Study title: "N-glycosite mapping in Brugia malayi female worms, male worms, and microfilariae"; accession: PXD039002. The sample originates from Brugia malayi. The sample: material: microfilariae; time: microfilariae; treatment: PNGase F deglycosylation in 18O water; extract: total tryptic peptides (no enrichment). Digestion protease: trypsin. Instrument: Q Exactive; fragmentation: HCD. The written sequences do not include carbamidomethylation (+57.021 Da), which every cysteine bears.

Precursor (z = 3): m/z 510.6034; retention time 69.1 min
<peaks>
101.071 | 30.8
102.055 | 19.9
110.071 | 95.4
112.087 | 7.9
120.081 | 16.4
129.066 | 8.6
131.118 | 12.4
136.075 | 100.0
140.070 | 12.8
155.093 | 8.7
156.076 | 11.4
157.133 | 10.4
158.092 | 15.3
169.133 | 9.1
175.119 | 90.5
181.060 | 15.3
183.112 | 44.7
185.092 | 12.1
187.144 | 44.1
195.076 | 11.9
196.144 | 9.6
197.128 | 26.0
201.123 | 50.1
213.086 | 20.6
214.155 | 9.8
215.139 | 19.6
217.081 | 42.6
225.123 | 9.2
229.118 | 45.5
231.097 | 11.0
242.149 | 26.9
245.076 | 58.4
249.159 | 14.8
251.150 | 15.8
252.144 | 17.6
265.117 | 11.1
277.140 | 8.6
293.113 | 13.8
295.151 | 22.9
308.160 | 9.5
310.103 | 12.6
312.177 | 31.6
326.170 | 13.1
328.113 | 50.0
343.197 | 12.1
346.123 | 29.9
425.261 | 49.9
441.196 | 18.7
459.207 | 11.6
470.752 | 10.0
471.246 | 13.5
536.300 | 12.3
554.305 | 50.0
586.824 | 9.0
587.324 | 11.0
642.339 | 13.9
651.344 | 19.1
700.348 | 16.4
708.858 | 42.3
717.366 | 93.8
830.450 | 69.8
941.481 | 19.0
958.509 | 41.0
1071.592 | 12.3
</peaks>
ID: LDETLQLYELHR - almost certain
Theoretical neutral mass: 1528.7886 Da
Precursor error: -0.1 ppm
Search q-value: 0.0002
Annotated peaks: {"Imm-Y": 136.075, "Imm-H": 110.071, "y5+": 717.366, "y1+": 175.119, "y6+": 830.450, "DE internal": 245.076, "a2+": 201.123, "DET-H2O internal": 328.113, "y4+": 554.305, "y3+": 425.261, "b2+": 229.118, "TL-CO internal": 187.144, "DE-CO internal": 217.081, "y11++": 708.858, "y7+": 958.509, "y2+": 312.177, "Imm-Q": 101.071, "DET internal": 346.123, "LQ internal": 242.149, "TL-H2O internal": 197.128, "y2-NH3+": 295.151, "ET-H2O internal": 213.086, "Imm-E": 102.055, "TL internal": 215.139, "y10++": 651.344, "y7-NH3+": 941.481, "b4-H2O+": 441.196, "b6+": 700.348, "LH internal": 251.150, "y1-NH3+": 158.092, "y10-H2O++": 642.339, "YE internal": 293.113, "y7-NH3++": 471.246, "y8+": 1071.592, "y8++": 536.300, "TLQ internal": 343.197, "b4+": 459.207, "YE-CO internal": 265.117, "ET internal": 231.097, "y9++ iso1": 587.324, "y7-H2O++": 470.752, "LQ-CO internal": 214.155, "y9++": 586.824, "Imm-R-NH3": 112.087}